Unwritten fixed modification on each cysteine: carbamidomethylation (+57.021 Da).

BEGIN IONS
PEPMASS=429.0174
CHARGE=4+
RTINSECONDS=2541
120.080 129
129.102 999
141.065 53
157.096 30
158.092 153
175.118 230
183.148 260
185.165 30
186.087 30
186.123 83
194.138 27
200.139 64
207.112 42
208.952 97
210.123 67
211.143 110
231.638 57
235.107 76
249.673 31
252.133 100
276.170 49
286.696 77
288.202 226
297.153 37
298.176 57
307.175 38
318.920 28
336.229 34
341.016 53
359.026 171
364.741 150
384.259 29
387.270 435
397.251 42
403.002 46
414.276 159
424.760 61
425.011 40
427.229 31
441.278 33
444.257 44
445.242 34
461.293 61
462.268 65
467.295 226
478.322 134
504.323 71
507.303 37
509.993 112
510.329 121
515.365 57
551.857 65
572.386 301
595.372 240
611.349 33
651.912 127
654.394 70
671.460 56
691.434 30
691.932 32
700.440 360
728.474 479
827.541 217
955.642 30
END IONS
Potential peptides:
  NAKPLSFKVGVGKVIR | 99%
Calculated mass: 1712.0461 Da
Matched intensity: 85%
Backbone bonds with an ion: 14 of 15
Protein: Peptidyl-prolyl cis-trans isomerase FKBP3 (FKBP3, Q00688)
Protein's organism: Homo sapiens
Observed mass: 1712.040 Da
Residues the ladder does not order: N1-A2
Annotated peaks:
ion	m/z
F immonium	120.080
internal-VG-CO	129.102
internal-VG	157.096
a2	158.092
y1	175.118
internal-PL-CO	183.148
b2	186.087
internal-GK	186.123
y3++	194.138
internal-AK	200.139
internal-SF-CO	207.112
internal-PL	211.143
internal-SF	235.107
y4-NH3++	249.673
internal-FK	276.170
y5++	286.696
y2	288.202
b3-NH3	297.153
internal-PLS	298.176
y6++	336.229
y7++	364.741
internal-KVGV	384.259
y3	387.270
y11+++	397.251
y8++	414.276
parent-NH3++++	424.760
parent-NH3++++ iso1	425.011
internal-PLSF	445.242
internal-SFKV	462.268
y13+++	467.295
y9++	478.322
y14+++	509.993
y14+++ iso1	510.329
y4	515.365
y10++	551.857
y5	572.386
y11++	595.372
b6	611.349
y12++	651.912
y13-H2O++	691.434
y13-NH3++	691.932
y13++	700.440
y7	728.474
y8	827.541
y9	955.642

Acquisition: Material from Homo sapiens was analysed. Digestion: trypsin. Peptide fragmentation: HCD.